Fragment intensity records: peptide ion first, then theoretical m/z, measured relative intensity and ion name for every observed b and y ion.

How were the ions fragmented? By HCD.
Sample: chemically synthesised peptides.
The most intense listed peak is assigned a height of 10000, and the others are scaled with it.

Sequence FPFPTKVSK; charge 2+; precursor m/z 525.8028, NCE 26
147.113	800 y1
234.145	800 y2
245.128	5698 b2
330.208	800 y6++
392.197	2500 b3
403.742	3701 y7++
452.269	9702 y8++
489.250	300 b4
562.356	500 y5
659.409	10000 y6
718.392	200 b6
806.477	6299 y7
817.461	400 b7
903.530	1200 y8

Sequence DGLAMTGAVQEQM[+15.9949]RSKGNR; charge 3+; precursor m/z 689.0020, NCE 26
173.056	345 b2
175.119	172 y1
286.140	4312 b3
357.177	3276 b4
488.217	862 b5
496.756	172 y8++
561.278	345 y9++
589.265	690 b6
625.307	862 y10++
674.841	862 y11++
710.360	1207 y12++
738.870	7070 y13++
789.394	10000 y14++
854.914	9653 y15++
890.433	9312 y16++
946.975	172 y17++

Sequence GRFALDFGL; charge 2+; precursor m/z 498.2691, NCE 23
132.102	5298 y1
189.123	10000 y2
214.130	200 b2
330.677	300 b6++
336.192	2400 y3
361.198	100 b3
404.211	1300 b7++
432.235	800 b4
432.722	2800 b8++
451.219	700 y4
545.319	2700 b5
564.303	200 y5
660.346	7402 b6
807.415	9399 b7
864.436	8599 b8

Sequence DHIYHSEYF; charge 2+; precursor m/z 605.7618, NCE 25
166.086	2666 y1
253.093	5068 b2
329.150	4934 y2
333.653	400 b5++
366.177	2000 b3
377.169	800 b6++
441.691	7065 b7++
523.222	10000 b8++
529.241	667 b4
548.248	1200 y8++
666.299	1200 b5
682.283	667 y5
753.331	667 b6
845.346	1466 y6
882.374	4534 b7
958.430	2666 y7
1045.437	2400 b8

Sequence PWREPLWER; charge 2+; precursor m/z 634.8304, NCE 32
175.119	10000 y1
284.139	2000 b2
304.162	500 y2
390.214	600 b6++
440.240	2100 b3
483.253	600 b7++
490.241	400 y3
493.264	1300 y7++
547.775	1100 b8++
569.283	3000 b4
586.304	2100 y8++
700.378	5698 y5
779.420	2500 b6
829.420	3701 y6
965.499	1400 b7
1094.542	4099 b8

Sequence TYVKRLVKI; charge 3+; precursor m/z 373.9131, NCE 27
132.102	1300 y1
260.197	1400 y2
265.118	1899 b2
314.729	100 y5++
378.776	1899 y6++
428.311	10000 y7++
430.771	300 b7++
494.819	2100 b8++
509.842	4900 y8++
628.450	600 y5
648.383	100 b5
756.545	1200 y6
761.467	200 b6
855.614	200 y7
860.535	400 b7

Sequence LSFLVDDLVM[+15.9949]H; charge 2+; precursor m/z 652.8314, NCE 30
156.077	1600 y1
201.123	2200 b2
303.112	4700 y2
348.192	5601 b3
402.181	2100 y3
422.697	300 y7++
461.276	1801 b4
479.239	300 y8++
515.265	1300 y4
552.773	900 y9++
560.344	400 b5
630.292	2000 y5
745.319	8101 y6
790.398	200 b7
844.387	10000 y7
957.471	3899 y8
1104.539	1700 y9
1191.571	1200 y10

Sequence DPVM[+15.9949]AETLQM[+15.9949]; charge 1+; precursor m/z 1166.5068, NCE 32
166.053	1100 y1
213.087	2000 b2
294.112	3999 y2
312.155	4299 b3
407.196	1100 y3
459.191	10000 b4
508.244	1600 y4
530.228	8398 b5
659.271	6699 b6
760.318	4800 b7
873.402	3000 b8

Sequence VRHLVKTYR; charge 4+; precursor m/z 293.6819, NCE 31
175.119	7798 y1
197.121	1500 b3++
220.119	500 y3++
253.664	800 b4++
256.177	4099 b2
284.166	400 y4++
303.198	400 b5++
333.700	500 y5++
338.182	10000 y2
393.236	6001 b3
439.230	6602 y3
506.320	3999 b4
567.325	4700 y4
605.388	1100 b5
666.393	1200 y5

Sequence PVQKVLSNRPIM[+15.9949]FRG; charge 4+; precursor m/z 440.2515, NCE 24
197.128	2000 b2
276.679	2000 b5++
333.221	2000 b6++
453.282	1000 b4
503.766	2000 y8++
521.293	3000 y13+++
547.282	10000 y9++
554.315	7002 y14+++
603.824	8999 y10++
653.358	2000 y11++
717.406	1000 y12++

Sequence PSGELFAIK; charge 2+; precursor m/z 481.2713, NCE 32
147.113	4800 y1
185.092	3201 b2
242.114	500 b3
260.197	2100 y2
331.234	2300 y3
371.156	2200 b4
478.302	1400 y4
484.240	1200 b5
591.386	1400 y5
631.309	1300 b6
702.346	1700 b7
720.429	400 y6
777.451	4800 y7
815.430	300 b8
864.483	10000 y8

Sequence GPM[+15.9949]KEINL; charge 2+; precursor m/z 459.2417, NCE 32
132.102	9341 y1
155.081	3625 b2
246.145	10000 y2
302.117	1538 b3
336.673	879 b6++
393.694	1648 b7++
430.212	2966 b4
430.731	4614 y7++
559.254	5825 b5
616.366	2087 y5
672.339	7583 b6
763.402	2087 y6
786.381	3296 b7